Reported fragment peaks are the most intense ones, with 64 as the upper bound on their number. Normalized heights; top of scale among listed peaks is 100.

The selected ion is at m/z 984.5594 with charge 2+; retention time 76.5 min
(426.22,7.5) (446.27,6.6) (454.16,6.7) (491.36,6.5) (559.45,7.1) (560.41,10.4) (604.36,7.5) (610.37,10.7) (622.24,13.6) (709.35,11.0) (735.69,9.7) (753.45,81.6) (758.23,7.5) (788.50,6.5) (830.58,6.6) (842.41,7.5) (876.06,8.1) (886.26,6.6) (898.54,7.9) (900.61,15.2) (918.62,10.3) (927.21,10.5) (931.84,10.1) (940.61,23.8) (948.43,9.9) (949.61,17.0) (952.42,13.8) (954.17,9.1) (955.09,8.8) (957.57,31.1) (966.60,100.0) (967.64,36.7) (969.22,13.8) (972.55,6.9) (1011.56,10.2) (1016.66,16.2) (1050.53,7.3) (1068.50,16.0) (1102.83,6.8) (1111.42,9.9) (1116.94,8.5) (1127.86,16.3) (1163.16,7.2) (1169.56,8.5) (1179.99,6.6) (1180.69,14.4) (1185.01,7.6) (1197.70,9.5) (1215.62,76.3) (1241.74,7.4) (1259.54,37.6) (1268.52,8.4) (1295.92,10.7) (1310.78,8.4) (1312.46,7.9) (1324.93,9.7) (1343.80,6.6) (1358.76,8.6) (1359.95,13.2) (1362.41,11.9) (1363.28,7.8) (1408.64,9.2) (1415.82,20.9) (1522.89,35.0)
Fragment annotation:
446.27	y(4)
559.45	y(5)
753.45	y(7)
898.54	b(9)
900.61	y(8)
927.21	y(18)++
940.61	y(9)-NH3
957.57	y(9)
1011.56	b(10)
1050.53	b(11)-H2O
1068.50	b(11)
1197.70	b(12)-H2O
1215.62	b(12)
1343.80	y(13)
1522.89	b(15)
Interpretation: DLLVALSEGLGFPPISLAR [confident]
Modifications: none; Monoisotopic mass: 1967.1092 Da; Explained intensity: 36%; Bond coverage: 8 of 18; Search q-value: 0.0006; Observed mass: 1967.104 Da; Order not fixed by the main ion series: L2-L6, S7-G9, S16-R19

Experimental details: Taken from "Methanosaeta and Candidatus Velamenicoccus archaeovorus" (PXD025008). Sample conditions: run type: fraction series; organism: Methanosaeta and Candidatus Velamenicoccus archaeovorus (enrichment culture); material: cells; medium: methanogenic medium with limonene as carbon source; extract: 10 000 S pellet (10kS cells); fraction: gel slice 04. Proteins were proteolysed with trypsin. Tandem mass spectra were obtained on LTQ Orbitrap Velos by means of CID fragmentation. Fragment masses are of low resolution, good to about 0.5 m/z.